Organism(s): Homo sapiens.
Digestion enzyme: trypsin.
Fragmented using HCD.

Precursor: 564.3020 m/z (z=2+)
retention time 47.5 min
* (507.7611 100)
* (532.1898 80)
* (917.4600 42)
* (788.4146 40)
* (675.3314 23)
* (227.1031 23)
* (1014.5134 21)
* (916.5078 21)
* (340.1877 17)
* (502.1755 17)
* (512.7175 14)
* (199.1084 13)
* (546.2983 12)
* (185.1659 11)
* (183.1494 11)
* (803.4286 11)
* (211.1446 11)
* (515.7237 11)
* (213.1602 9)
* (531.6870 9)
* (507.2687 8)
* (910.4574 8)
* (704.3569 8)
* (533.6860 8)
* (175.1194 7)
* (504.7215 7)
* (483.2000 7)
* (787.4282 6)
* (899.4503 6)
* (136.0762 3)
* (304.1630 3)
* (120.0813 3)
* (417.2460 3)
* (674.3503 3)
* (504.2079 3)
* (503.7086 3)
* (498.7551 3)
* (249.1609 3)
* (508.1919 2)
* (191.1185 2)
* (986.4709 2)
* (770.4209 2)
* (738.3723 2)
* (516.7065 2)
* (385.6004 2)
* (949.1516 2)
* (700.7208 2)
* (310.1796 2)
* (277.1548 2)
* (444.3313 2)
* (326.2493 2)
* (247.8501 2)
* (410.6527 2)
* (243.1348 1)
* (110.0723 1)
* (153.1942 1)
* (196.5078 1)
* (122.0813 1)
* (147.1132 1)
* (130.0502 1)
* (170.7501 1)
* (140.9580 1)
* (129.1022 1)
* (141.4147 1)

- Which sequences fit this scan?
  1. LPELEQ(+0.98)LER, almost certain

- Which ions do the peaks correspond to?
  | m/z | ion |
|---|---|
| 175.1194 | y1 |
| 183.1494 | a2 |
| 199.1084 | int PE-CO |
| 211.1446 | b2 |
| 227.1031 | int PE |
| 243.1348 | int EL |
| 304.1630 | y2 |
| 340.1877 | b3 |
| 417.2460 | y3 |
| 498.7551 | y8-H2O++ |
| 507.7611 | y8++ |
| 675.3314 | y5 |
| 788.4146 | y6 |
| 899.4503 | y7-H2O |
| 917.4600 | y7 |
| 1014.5134 | y8 |

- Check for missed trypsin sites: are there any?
  Count: 0.